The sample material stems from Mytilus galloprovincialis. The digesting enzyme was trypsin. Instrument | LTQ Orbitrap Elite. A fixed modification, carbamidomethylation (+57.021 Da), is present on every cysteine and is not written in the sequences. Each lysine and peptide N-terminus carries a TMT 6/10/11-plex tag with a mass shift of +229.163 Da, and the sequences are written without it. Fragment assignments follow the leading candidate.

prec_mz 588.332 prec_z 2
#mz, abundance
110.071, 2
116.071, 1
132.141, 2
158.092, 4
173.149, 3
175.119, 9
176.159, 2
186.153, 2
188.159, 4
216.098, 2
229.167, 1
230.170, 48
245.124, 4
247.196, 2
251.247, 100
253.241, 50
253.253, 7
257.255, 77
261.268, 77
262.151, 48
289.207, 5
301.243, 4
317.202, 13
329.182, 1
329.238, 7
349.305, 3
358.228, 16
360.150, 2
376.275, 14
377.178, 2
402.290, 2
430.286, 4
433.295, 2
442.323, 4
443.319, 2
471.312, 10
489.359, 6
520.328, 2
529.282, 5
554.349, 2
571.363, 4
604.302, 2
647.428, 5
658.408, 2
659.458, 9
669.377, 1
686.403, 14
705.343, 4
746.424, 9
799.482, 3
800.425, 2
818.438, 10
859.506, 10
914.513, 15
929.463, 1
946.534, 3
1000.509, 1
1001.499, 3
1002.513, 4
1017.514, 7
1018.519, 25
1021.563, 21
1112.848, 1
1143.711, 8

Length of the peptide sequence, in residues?
Its length is 8 residues.

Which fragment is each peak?
y_1: 175.12
y_2: 262.15
y_3: 377.18
y_5: 604.30
y_7: 818.44
b_1: 358.23
b_2: 471.31
b_4: 686.40
b_5: 799.48
b_6: 914.51
y_1-NH3: 158.09
y_2-NH3: 245.12
y_3-NH3: 360.15
y_7-H2O: 800.43
b_3-H2O: 554.35
b_4-NH3: 669.38
a_2: 443.32
a_4: 658.41
int ITN: 329.18
cleaved tag: 230.17

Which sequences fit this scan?
QITNLDSR - 99%

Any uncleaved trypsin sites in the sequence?
None were missed.

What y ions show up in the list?
y1, y2, y3, y5 and y7.